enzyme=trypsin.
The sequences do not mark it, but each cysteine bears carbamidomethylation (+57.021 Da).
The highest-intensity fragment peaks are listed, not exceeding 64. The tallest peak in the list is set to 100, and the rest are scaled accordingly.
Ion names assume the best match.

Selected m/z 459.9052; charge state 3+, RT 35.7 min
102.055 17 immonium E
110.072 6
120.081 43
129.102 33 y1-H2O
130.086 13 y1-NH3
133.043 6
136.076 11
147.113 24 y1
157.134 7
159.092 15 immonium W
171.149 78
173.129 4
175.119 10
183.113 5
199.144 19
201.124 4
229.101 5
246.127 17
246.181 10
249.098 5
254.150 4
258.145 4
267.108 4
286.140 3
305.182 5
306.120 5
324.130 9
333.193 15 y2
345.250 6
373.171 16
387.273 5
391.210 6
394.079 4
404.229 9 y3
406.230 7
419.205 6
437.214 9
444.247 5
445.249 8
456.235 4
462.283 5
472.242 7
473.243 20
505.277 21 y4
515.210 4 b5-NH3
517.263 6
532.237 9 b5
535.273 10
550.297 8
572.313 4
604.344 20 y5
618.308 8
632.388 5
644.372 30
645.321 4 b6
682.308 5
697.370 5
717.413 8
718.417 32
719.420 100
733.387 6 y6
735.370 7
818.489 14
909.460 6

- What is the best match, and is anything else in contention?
    SKDSNLEVTAWK (99%)
Likely also present: EHGLIFM[Oxidation]ETSAK (3+, m/z 460.23): b2 267.11, y3 305.18, b3 324.13, y4 406.23, b4 437.21, y5 535.27, b5 550.30, y6 682.31, b6 697.37